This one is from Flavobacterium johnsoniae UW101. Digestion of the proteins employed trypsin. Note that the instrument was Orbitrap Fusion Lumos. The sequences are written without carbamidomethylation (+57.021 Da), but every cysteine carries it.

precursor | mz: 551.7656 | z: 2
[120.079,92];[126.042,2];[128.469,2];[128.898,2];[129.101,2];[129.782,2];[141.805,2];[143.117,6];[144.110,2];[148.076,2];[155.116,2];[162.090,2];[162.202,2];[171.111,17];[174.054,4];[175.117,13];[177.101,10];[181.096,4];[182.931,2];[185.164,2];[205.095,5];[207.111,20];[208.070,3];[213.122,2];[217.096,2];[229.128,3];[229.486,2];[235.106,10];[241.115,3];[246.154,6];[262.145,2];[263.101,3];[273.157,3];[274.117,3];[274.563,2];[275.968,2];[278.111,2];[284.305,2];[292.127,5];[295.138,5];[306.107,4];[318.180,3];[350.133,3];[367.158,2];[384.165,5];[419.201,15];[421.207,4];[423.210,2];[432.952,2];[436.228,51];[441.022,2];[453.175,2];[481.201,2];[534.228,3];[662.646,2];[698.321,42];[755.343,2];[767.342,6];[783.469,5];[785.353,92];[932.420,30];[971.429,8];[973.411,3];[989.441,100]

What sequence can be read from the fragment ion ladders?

At charge 2+, a precursor m/z of 551.7656 gives a neutral mass of 1101.517 Da.

Series: y; read from: C-terminus; start: water plus a proton (19.018):
y1 175.117: +156.099 = R
y2 246.154: +71.037 = A
y3 436.228: +190.074 = W(+3.99)
y5 698.321: +262.093 = a gap that fits D + F, or M + M (order open)
y6 785.353: +87.032 = S
y7 932.420: +147.067 = F
y8 989.441: +57.021 = G
MH+ exceeds the last y ion by 113.08, corresponding to L/I

b ladder, starting at 1.007 for a proton, read from the N-terminus:
b2 171.111: +170.104 = a gap that fits A + V, or G + L/I (order open)
b3 318.180: +147.069 = F

These singly charged ions give only part of the sequence: LGFS<gap 262.093>W[Trp->Kynurenin]AR. Each L may be isoleucine.

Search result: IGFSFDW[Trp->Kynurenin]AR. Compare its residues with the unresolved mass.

FD weighs 262.095, for the gap of 262.093.
Its calculated mass is 1101.524 Da, and the precursor gives 1101.517.

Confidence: highly likely, 90%
Assigned peaks: [(175.117, "y1"), (246.154, "y2"), (436.228, "y3"), (698.321, "y5"), (785.353, "y6"), (932.420, "y7"), (989.441, "y8"), (171.111, "b2"), (318.180, "b3"), (229.128, "y2-NH3"), (419.201, "y3-NH3"), (534.228, "y4-NH3"), (767.342, "y6-H2O"), (971.429, "y8-H2O"), (143.117, "a2"), (177.101, "internal GF-CO"), (205.095, "internal GF"), (207.111, "internal FS-CO"), (217.096, "internal FS-H2O"), (235.106, "internal FS"), (263.101, "internal FD"), (274.117, "internal GFS-H2O"), (278.111, "internal DW[Trp->Kynurenin]-CO"), (292.127, "internal GFS"), (306.107, "internal DW[Trp->Kynurenin]"), (350.133, "internal SFD"), (453.175, "internal FDW[Trp->Kynurenin]"), (120.079, "immonium F")]